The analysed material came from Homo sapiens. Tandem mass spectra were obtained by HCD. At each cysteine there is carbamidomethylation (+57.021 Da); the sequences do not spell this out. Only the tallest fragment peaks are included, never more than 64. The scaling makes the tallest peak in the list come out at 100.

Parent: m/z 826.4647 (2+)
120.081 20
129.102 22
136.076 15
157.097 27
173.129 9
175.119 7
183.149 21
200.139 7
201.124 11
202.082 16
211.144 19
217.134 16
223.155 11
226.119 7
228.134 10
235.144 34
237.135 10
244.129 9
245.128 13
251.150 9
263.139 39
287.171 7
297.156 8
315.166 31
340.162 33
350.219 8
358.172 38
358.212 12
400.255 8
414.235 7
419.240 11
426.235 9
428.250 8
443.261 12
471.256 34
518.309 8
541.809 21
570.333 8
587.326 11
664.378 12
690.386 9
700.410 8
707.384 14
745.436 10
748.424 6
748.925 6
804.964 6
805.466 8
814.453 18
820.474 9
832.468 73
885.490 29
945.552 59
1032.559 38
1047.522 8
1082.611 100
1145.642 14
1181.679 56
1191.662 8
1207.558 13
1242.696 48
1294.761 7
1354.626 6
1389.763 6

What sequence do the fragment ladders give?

Precursor record: m/z 826.4647 | charge 2+ | neutral mass 1650.915 Da.

Reading the y ions from the C-terminus, with water plus a proton (19.018) as the start:
y2 263.139: +244.121 = a gap consistent with F + P, or L/I + M
y3 419.240: +156.101 = R
y4 518.309: +99.069 = V
y6 745.436: +227.127 = a gap consistent with A + R, or L/I + N, or Q + V
y7 832.468: +87.032 = S
y8 945.552: +113.084 = L/I
y9 1082.611: +137.059 = H
y10 1181.679: +99.068 = V
y11 1294.761: +113.082 = L/I
Last y ion to MH+: 357.16 = a gap, left open

We read the b series from the N-terminus, starting from a proton (1.007):
b 157.097: +156.090 = a gap consistent with R, or G + V
b 244.129: +87.032 = S
b 358.172: +114.043 = N
b 471.256: +113.084 = L/I
b 707.384: +236.128 = a gap consistent with H + V
b 820.474: +113.090 = L/I

Combined: [156.090 Da]SNLVHLS[227.127 Da]VR[244.121 Da]. These steps give only the mass of each gap. I and L are not distinguished.

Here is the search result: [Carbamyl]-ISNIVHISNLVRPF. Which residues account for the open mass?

- [Carbamyl]-I: calculated 156.090, observed 156.090
- NL: calculated 227.127, observed 227.127
- PF: calculated 244.121, observed 244.121
Peptide mass: 1650.921 Da (calculated).

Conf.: very high
Fragment annotation: y9 1082.611; y7 832.468; y8 945.552; y10 1181.679; y2 263.139; b3 358.172; b4 471.256; b3-H2O 340.162; int SNI 315.166; b1 157.097; a1 129.102; y9^2+ 541.809; immonium F 120.081; y7-H2O 814.453; int SN 202.082; b6 707.384; y2-H2O 245.128; a4 443.261; int IS 201.124; int HI-CO 223.155; y3 419.240; int VH 237.135; int NI 228.134; y6 745.436; int IS-CO 173.129; b7 820.474; b2 244.129; int HI 251.150; int SNI-H2O 297.156; int ISNL 428.250; int IVH 350.219; y4 518.309; int SNIV 414.235; y11 1294.761; int NI-CO 200.139; b2-H2O 226.119; y13^2+ M+1 748.925; y13^2+ 748.424
Likely also present: VYFPLFANLNQLGR, charge 2, m/z 826.45; its peaks: y1 175.119; y5 587.326; y6 700.410; y8 885.490; y9 1032.559; y10 1145.642; y11 1242.696; y12 1389.763